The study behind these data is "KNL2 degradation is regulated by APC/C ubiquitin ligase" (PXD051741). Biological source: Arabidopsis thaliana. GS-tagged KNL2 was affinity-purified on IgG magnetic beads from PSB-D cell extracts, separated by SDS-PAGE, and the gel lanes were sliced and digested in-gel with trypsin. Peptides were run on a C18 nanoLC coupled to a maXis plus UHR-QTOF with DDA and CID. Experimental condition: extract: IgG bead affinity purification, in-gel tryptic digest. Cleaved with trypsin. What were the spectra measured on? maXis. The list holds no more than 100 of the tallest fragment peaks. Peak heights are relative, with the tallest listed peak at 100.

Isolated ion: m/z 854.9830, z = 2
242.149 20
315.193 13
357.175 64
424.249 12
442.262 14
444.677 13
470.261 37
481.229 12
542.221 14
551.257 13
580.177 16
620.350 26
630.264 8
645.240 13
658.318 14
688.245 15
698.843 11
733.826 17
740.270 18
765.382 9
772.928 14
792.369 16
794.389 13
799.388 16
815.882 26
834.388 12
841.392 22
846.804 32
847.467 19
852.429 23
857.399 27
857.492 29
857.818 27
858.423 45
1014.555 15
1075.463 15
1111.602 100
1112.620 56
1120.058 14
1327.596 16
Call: VEQLKPGTTGHTLTVK - 90%
Modifications: none
Share of listed intensity explained: 32%
Cleavages seen: 4 of 15
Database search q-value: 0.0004
From protein: Uncharacterized protein At4g28440 (At4g28440, O49453)
Residues: 25-40
Species: Arabidopsis thaliana
Measured neutral mass: 1707.951 Da
Stretches of unproven order: V1-Q3, G7-K16
Identified fragments: y10+ 1014.555 | y11+ 1111.602 | y12++ 620.350 | b3+ 357.175 | b4+ 470.261 | b15-H2O++ 772.928 | a4+ 442.262 | int. PGTTGH 551.257